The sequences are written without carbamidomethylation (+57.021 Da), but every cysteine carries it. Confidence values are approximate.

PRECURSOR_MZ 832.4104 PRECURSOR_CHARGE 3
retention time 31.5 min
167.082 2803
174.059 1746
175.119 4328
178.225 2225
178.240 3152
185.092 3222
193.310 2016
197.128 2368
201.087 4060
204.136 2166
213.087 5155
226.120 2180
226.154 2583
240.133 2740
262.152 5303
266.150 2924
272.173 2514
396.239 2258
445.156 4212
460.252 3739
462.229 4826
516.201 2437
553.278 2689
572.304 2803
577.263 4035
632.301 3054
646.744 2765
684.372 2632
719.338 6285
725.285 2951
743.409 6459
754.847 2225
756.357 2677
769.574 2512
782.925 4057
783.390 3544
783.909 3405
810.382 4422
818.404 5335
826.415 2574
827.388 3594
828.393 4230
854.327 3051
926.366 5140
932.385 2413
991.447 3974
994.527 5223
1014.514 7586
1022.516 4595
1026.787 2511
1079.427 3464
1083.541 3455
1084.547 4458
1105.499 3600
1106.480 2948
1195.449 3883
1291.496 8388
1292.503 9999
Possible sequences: {"AKTDHGAEIVYKS[Phospho]PVVSGDTSPR selected as M+1": "98%"}
Elemental formula: C104H169N30O39P | Calculated monoisotopic mass: 2493.1901 Da | Matched intensity: 29%
Peak annotations: y_1 175.119, y_2 272.173, y_4 460.252, y_6 632.301, y_7 719.338, y_8 818.404, y_10 1014.514, b_5 553.278, b_8 810.382, b_9++ 462.229, b_10 1022.516, y_11-H3PO4 1083.541, a_10 994.527, y_11-H3PO4 M+1 1084.547

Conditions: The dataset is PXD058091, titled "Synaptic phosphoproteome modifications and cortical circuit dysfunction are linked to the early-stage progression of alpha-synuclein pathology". Taxonomy: Mus musculus. Experimental condition: strain: C57; material: sensorimotor cortex homogenate; treatment: monomeric alpha-synuclein (control); time: 3 months post-injection; extract: phosphopeptide enrichment (PolyMAC). The peptides result from digestion with trypsin. Spectra were acquired by HCD fragmentation; the instrument was Orbitrap Fusion Lumos.